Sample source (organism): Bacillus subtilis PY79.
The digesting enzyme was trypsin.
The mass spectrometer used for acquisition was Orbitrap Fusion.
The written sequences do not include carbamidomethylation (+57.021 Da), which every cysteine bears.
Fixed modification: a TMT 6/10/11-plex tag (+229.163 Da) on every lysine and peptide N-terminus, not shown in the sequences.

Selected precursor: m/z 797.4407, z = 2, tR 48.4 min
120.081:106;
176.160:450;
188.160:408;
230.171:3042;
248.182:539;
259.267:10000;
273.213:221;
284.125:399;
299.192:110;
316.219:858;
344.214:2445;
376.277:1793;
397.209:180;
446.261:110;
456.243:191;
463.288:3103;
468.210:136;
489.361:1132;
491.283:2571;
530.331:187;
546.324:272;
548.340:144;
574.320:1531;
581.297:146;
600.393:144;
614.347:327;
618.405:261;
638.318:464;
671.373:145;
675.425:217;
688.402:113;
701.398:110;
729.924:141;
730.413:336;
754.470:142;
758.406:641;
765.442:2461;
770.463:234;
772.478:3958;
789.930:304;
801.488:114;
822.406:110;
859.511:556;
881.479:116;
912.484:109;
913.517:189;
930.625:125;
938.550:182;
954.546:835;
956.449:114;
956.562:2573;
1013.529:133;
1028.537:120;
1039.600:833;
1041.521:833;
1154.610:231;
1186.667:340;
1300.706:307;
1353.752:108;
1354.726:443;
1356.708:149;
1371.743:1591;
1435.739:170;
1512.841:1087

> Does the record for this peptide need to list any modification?
Yes. The peptide carries the following: oxidation on M3.

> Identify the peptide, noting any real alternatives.
1) NFM(+15.99)PSPGEIK | near certain

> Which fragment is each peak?
imm F 120.081, tag ion 230.171, int PGE 284.125, a1 316.219, b1 344.214, y1 376.277, int PGEI 397.209, a2 463.288, int PSPGE 468.210, y2 489.361, b2 491.283, b3-CH4SO 574.320, int PSPGEI 581.297, y3-H2O 600.393, y3 618.405, b3 638.318, b4-CH4SO 671.373, y4 675.425, y5-H2O 754.470, b5-CH4SO 758.406, precursor-CH4SO(2+) 765.442, y5 772.478, b5 822.406, y6 859.511, b7-CH4SO 912.484, y7-H2O 938.550, y7 956.562, y8-CH4SO 1039.600, b8-CH4SO 1041.521, b9-CH4SO 1154.610, y9-CH4SO 1186.667

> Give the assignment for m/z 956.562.
m/z 956.562, ion y7, the last 7 residues (PSPGEIK), charge 1+.

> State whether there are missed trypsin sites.
No missed sites.